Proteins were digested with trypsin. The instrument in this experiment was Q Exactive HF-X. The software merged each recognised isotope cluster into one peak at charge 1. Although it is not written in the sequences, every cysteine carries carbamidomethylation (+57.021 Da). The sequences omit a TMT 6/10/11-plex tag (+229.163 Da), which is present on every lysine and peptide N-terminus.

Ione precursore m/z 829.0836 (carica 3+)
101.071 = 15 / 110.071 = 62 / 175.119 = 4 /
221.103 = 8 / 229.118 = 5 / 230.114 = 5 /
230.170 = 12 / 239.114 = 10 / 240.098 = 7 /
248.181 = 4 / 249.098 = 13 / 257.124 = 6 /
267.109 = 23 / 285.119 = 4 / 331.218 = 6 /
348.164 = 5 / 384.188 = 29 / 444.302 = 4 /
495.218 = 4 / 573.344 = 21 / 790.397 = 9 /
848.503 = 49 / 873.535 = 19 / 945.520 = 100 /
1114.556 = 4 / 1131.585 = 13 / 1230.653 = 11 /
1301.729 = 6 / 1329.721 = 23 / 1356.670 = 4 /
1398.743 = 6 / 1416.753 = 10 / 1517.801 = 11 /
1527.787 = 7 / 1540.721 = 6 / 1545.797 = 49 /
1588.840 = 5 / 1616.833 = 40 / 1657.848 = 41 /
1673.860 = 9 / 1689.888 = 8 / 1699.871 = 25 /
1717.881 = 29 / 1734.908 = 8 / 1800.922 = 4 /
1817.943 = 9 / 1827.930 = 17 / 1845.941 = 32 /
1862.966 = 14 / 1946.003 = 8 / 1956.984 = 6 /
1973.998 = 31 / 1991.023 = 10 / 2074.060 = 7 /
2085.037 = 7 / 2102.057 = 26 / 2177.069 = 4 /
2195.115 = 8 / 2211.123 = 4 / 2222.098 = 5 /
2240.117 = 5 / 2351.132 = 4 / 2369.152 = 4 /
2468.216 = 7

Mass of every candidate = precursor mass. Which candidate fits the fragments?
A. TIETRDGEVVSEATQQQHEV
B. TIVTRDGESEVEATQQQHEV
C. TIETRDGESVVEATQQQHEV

Answer: A
Totals of matched b and y ions: 16 for A, 10 for B and 14 for C.

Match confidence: 99%
Peak identities:
945.52	b6
110.07	imm H
1545.80	b12
1616.83	b13
1845.94	b15
1974.00	b16
384.19	y3
1717.88	b14
2102.06	b17
1699.87	b14-18
267.11	HE internal
1329.72	b10
573.34	b3
1827.93	b15-18
101.07	imm Q
249.10	HE-18 internal
1131.59	b8
230.17	cleaved tag
1230.65	b9
1517.80	a12
239.11	HE-28 internal
1416.75	b11
1817.94	a15
1689.89	a14
1946.00	a16
2074.06	a17
2085.04	b17-17
1527.79	b12-18
257.12	QQ internal
1398.74	b11-18
1540.72	y14
331.22	b1
1956.98	b16-17
1301.73	a10
1588.84	a13
230.11	TQ internal
229.12	y2-18
2222.10	b18-17
2351.13	b19-17
495.22	y4-17
1114.56	b8-17
444.30	b2